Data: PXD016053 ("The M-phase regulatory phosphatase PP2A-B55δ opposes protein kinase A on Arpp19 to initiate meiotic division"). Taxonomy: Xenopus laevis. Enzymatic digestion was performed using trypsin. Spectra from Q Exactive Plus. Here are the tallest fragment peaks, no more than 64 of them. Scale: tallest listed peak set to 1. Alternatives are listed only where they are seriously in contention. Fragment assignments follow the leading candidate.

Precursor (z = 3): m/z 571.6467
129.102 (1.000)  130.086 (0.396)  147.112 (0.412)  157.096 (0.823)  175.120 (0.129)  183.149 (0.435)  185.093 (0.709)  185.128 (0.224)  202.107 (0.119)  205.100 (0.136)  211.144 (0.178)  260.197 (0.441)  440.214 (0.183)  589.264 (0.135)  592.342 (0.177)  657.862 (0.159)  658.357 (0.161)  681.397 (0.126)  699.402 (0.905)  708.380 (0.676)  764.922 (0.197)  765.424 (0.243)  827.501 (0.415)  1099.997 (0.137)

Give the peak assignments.
147.112 -> y1 +K, 260.197 -> y2 +L, 699.402 -> y6, 827.501 -> y7 +K, 592.342 -> y10++ +DQI, 657.862 -> y11++ +M, 708.380 -> y12++ +T, 764.922 -> y13++ +L, 185.093 -> b2 +SP, 129.102 -> y1-H2O, 130.086 -> y1-NH3, 681.397 -> y6-H2O, 157.096 -> a2, 183.149 -> int. PL-CO, 211.144 -> int. PL, 440.214 -> int. PNVE, 765.424 -> y13++ M+1

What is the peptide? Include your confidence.
SPLTMDQIKPNVELK
Assignment confidence: very strong, 99%
Other candidates: none

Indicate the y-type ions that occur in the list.
y1, y2, y6, y7, y10, y11, y12 and y13.

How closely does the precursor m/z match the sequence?
Since the calculated m/z is 571.6466, the error works out to +0.2 ppm.

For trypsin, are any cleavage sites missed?
Missed sites: 0.

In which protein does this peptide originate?
Ubiquitin conjugation factor E4 A (ube4a.L, A0A1L8FLJ3), residues 1038 to 1052.